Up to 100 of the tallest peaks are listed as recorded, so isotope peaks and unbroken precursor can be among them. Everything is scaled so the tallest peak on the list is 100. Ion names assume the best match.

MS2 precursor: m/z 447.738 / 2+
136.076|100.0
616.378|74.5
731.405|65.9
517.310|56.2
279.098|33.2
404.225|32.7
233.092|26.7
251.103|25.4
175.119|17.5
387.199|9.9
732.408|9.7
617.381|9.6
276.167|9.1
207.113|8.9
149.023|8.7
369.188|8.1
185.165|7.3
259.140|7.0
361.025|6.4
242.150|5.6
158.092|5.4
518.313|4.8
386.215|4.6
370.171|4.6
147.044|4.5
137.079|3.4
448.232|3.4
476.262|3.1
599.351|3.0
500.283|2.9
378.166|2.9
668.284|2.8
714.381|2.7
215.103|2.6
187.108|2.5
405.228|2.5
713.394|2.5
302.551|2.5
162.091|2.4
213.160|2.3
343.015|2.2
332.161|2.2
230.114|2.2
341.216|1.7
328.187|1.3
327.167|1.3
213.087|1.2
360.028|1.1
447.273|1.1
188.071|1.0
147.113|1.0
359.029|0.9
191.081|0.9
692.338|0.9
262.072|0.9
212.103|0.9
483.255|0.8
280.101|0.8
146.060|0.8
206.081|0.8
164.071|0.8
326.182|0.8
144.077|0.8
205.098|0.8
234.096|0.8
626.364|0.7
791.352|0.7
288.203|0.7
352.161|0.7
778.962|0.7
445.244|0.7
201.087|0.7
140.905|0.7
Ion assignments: 136.076 imm(Y); 137.079 imm(Y) M+1; 158.092 y1-NH3; 175.119 y1; 185.165 int(VI-CO); 187.108 int(DV-CO); 212.103 int(QT-H2O); 213.160 int(VI); 215.103 int(DV); 230.114 int(QT); 242.150 int(IQ); 251.103 a2; 259.140 y2-NH3; 276.167 y2; 279.098 b2; 280.101 b2 M+1; 328.187 int(DVI); 341.216 int(VIQ); 378.166 b3; 386.215 y3-H2O; 387.199 y3-NH3; 404.225 y3; 405.228 y3 M+1; 500.283 y4-NH3; 517.310 y4; 518.313 y4 M+1; 599.351 y5-NH3; 616.378 y5; 617.381 y5 M+1; 713.394 y6-H2O; 714.381 y6-NH3; 731.405 y6; 732.408 y6 M+1
First choice: YDVIQTR (prob. 99%)
Modified residues: none
Monoisotopic mass: 893.4607 Da
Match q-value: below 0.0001
Protein match: asparagine--tRNA ligase (KK1_023854, A0A151TKC6)
Organism: Cajanus cajan

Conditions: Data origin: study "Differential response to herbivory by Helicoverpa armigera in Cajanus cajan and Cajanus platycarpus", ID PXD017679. The sample was obtained from Cajanus cajan. Leaf proteomes of pod borer susceptible Cajanus cajan and resistant wild relative Cajanus platycarpus are compared after Helicoverpa armigera herbivory. The design likely includes control and herbivore-fed leaves at time points such as 96 h. The sample: material: leaf. Peptides were produced with trypsin as the protease. The mass spectrometer was Q Exactive HF.